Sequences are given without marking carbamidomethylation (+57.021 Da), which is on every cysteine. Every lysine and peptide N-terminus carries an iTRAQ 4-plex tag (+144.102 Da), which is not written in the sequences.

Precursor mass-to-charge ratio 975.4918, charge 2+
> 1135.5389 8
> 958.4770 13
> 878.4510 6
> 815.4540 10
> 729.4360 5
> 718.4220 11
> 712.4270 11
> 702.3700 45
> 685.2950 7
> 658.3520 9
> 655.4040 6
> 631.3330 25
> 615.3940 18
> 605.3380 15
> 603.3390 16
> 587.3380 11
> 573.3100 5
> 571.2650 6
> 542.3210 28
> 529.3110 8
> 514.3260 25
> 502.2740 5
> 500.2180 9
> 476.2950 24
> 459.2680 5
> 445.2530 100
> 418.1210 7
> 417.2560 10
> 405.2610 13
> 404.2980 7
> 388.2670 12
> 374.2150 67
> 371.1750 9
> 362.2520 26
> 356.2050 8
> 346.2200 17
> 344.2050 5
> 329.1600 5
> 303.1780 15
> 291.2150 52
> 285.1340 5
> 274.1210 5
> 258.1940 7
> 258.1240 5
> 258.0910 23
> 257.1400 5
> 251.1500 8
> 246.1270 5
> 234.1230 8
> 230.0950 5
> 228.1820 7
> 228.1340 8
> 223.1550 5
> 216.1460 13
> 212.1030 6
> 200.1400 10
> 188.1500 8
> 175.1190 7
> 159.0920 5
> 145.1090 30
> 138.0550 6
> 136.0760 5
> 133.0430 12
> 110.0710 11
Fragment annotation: {"y_1": 291.22, "y_2": 362.25, "y_3": 476.30, "y_4": 605.34, "y_5": 718.42, "y_6": 878.45, "y_8": 1135.54, "b_1": 216.15, "b_2": 303.18, "b_3": 374.22, "b_4": 445.25, "b_5": 631.33, "b_6": 702.37, "b_7": 815.45, "y_3-NH3": 459.27, "y_7-NH3": 958.48, "b_3-H2O": 356.21, "a_1": 188.15, "a_3": 346.22, "a_4": 417.26, "a_5": 603.34, "int CP-CO": 230.10, "int LC-CO": 246.13, "int CP": 258.09, "int AW": 258.12, "int LC": 274.12, "int AAW": 329.16, "int LCP": 371.18, "int CPC": 418.12, "int PCIE": 500.22, "int PCIENA": 685.30, "C(cam) immonium": 133.04, "W immonium": 159.09, "cleaved tag": 145.11}
Interpretation: ASAAWALCPCIENAK, 0.99
Modified residues: only the fixed ones | Theoretical neutral mass: 1948.9743 Da | Bond coverage: 13 of 14 | From protein: Outer dynein arm-docking complex subunit 2 (Odad2, B2RY50) | Taxon: Mus musculus

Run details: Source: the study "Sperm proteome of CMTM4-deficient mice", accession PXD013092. Derived from Mus musculus. Sample details: material: sperm; itraq mix: Cmtm4 knockout and wild type. Proteins were cut into peptides with trypsin. Data were collected on Q Exactive.